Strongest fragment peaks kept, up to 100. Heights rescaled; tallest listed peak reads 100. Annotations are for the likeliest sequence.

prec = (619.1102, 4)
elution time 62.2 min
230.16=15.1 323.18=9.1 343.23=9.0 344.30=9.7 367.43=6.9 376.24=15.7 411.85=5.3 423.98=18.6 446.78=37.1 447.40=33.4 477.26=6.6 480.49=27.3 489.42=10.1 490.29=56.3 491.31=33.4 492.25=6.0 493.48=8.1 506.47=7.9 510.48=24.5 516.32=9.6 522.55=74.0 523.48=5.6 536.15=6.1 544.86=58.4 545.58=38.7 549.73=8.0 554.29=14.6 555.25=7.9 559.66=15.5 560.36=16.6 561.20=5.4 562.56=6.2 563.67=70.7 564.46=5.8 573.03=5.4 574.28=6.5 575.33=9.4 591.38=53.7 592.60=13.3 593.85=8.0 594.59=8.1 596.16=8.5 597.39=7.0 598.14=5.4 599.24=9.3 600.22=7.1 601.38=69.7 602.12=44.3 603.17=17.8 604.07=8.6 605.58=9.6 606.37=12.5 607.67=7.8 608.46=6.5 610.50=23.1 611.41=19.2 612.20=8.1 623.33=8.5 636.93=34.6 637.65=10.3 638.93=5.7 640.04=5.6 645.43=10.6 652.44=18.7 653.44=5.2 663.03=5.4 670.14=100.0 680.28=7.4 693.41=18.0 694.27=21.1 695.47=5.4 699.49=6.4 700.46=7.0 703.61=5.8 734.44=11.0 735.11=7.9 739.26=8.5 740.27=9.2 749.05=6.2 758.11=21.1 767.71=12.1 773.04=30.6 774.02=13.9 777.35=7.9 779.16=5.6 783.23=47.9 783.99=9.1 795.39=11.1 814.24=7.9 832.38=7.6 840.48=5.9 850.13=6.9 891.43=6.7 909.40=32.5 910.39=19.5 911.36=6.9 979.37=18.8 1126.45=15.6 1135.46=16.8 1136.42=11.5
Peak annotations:
m/z 367.43: y2++
m/z 376.24: y1
m/z 423.98: y3++
m/z 447.40: y7+++
m/z 480.49: y4++
m/z 490.29: y8+++
m/z 522.55: y9+++
m/z 544.86: y5++
m/z 601.38: y6++
m/z 623.33: b3
m/z 636.93: b9++
m/z 670.14: y7++
m/z 693.41: b10++
m/z 694.27: b4
m/z 734.44: y8++
m/z 758.11: b11++
m/z 777.35: b5-H2O
m/z 783.23: y9++
m/z 795.39: b5
m/z 891.43: b6-H2O
m/z 909.40: b6
m/z 910.39: b6 isotope
m/z 1135.46: b8
m/z 1136.42: b8 isotope
Interpretation: (+229.16)-DFMATNPEHLEILK(+229.16)K(+229.16), 99%
Mods: a TMT 6/10/11-plex tag on the N-terminus, a TMT 6/10/11-plex tag on K14 and a TMT 6/10/11-plex tag on K15 | Formula: C104[13C]12H188N23[15N]3O30S | Theoretical neutral mass: 2472.4019 Da | Precursor error: +4.0 ppm | Share of listed intensity explained: 43% | Bonds covered: 12 of 14 | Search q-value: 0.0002 | Protein match: ER degradation-enhancing alpha-mannosidase-like protein 3 (Edem3, Q2HXL6) | Location: 581-595 | Species: Mus musculus | Measured neutral mass: 2472.412 Da | Order not fixed by the main ion series: D1-M3

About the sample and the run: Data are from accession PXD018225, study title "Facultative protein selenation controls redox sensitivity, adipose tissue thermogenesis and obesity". The sample was obtained from Mus musculus. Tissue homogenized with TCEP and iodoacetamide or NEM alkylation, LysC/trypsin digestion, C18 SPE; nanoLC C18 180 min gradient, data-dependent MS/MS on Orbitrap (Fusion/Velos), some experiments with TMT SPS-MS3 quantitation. Digested with trypsin. Acquisition details: instrument LTQ Orbitrap Velos, fragmentation CID. Fragment tolerance: 0.5 m/z.